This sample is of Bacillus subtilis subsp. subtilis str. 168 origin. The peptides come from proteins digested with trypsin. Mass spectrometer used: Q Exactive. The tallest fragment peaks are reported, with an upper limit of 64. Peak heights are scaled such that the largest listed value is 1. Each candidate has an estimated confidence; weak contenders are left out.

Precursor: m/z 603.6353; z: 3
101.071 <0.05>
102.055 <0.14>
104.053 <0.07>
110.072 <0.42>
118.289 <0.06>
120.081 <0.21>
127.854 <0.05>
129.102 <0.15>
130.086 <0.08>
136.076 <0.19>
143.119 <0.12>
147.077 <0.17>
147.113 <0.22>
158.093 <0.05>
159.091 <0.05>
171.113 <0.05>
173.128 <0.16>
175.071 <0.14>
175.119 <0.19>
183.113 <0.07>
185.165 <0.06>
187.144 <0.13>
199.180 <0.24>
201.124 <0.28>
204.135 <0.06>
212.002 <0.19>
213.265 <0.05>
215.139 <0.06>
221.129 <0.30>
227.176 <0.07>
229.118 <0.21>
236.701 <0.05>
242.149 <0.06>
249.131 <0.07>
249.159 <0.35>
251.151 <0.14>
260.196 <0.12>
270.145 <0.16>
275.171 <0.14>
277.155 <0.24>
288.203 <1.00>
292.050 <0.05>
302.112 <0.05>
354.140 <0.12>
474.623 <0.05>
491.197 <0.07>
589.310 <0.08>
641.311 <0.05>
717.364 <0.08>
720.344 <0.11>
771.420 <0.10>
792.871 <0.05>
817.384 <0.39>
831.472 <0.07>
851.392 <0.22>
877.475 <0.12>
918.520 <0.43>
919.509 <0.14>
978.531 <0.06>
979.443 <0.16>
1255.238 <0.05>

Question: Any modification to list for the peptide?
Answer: None to report.

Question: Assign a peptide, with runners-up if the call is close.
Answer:
1. LLHTDHIQMMWDLR | 0.99

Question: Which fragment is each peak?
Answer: 175.119 y1; 288.203 y2; 589.310 y4; 720.344 y5; 851.392 y6; 979.443 y7; 227.176 b2; 717.364 b6; 158.093 y1-NH3; 199.180 a2; 354.140 internal HTD; 491.197 internal HTDH; 101.071 Q immonium; 104.053 M immonium; 110.072 H immonium; 159.091 W immonium